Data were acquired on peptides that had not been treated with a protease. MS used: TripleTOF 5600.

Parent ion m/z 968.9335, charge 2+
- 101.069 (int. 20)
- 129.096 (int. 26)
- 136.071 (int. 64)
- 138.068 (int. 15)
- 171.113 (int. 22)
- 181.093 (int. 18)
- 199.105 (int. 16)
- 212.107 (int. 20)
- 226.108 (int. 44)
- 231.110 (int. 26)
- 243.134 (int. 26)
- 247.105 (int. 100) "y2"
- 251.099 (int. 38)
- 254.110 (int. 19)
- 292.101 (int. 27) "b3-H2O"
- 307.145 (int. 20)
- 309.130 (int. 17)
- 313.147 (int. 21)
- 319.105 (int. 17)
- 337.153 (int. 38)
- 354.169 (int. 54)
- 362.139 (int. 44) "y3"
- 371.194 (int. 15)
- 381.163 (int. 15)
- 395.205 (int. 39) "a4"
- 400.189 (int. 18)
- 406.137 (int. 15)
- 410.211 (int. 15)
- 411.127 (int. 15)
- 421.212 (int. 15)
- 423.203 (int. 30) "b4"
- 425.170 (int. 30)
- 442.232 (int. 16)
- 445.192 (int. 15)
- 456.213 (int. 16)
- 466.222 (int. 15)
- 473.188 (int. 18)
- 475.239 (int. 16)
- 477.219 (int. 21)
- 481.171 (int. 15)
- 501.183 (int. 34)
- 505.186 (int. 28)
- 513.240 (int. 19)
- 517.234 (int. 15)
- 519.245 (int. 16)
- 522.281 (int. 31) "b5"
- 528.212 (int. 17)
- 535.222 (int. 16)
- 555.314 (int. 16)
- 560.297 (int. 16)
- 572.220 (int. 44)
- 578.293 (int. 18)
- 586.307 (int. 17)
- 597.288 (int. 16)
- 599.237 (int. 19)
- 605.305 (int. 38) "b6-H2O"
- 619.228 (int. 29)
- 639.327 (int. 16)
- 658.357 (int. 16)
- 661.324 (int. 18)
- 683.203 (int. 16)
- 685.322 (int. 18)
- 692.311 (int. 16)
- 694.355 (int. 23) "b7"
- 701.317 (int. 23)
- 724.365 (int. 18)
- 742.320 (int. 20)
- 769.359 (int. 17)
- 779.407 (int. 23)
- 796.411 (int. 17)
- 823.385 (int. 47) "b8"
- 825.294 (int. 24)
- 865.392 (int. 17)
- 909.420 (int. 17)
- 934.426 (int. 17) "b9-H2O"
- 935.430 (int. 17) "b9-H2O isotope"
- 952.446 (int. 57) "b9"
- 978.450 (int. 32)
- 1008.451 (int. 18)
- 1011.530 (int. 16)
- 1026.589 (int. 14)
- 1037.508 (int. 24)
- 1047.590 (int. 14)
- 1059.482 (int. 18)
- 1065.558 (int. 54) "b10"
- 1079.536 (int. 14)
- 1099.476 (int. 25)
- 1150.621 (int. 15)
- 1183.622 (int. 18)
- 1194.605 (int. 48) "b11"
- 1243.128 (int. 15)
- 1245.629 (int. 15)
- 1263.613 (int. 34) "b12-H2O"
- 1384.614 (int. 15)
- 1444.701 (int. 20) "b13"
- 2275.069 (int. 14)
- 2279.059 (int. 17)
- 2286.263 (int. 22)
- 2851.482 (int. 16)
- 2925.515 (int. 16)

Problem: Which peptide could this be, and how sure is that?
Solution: HDGIVTAEELESYMDPM
Probability: 0.99